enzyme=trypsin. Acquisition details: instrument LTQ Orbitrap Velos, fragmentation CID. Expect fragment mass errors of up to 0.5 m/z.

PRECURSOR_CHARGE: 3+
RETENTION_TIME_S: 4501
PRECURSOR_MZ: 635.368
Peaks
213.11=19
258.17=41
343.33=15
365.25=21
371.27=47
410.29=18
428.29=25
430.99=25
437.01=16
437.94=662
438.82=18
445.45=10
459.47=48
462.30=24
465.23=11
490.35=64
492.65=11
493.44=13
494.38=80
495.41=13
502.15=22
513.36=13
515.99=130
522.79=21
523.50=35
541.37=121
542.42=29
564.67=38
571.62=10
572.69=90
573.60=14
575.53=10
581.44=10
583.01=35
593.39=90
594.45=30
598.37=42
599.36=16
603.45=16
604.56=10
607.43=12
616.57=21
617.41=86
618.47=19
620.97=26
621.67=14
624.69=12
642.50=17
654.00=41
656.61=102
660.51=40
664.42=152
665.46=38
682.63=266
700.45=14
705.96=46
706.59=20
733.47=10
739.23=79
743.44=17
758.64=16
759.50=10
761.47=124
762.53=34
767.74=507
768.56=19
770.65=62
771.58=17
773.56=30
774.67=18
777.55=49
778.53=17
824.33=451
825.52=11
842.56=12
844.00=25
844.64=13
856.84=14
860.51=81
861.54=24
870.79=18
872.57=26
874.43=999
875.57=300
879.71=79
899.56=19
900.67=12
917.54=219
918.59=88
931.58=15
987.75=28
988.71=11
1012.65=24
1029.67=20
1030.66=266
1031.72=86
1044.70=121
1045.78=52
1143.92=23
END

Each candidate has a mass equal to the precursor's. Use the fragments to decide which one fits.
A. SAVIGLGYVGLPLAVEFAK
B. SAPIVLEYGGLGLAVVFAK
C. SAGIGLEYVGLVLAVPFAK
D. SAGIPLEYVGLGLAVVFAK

(A)

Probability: 99%
Fragment annotation: 365.25 -> y3 | 593.39 -> y5 | 664.42 -> y6 | 777.55 -> y7 | 874.43 -> y8 | 437.94 -> y8++ | 987.75 -> y9 | 1044.70 -> y10 | 522.79 -> y10++ | 572.69 -> y11++ | 654.00 -> y12++ | 682.63 -> y13++ | 767.74 -> y15++ | 824.33 -> y16++ | 258.17 -> b3 | 371.27 -> b4 | 428.29 -> b5 | 541.37 -> b6 | 598.37 -> b7 | 761.47 -> b8 | 860.51 -> b9 | 430.99 -> b9++ | 917.54 -> b10 | 459.47 -> b10++ | 1030.66 -> b11 | 515.99 -> b11++ | 620.97 -> b13++ | 656.61 -> b14++ | 705.96 -> b15++ | 770.65 -> b16++ | 844.00 -> b17++ | 879.71 -> b18++ | 1012.65 -> b11-H2O | 494.38 -> y4 or y9++ | 542.42 -> b6 M+1 | 594.45 -> y5 M+1 | 599.36 -> b7 M+1 | 665.46 -> y6 M+1 | 762.53 -> b8 M+1 | 778.53 -> y7 M+1 | 861.54 -> b9 M+1 | 875.57 -> y8 M+1 | 918.59 -> b10 M+1 | 988.71 -> y9 M+1 | 1031.72 -> b11 M+1 | 1045.78 -> y10 M+1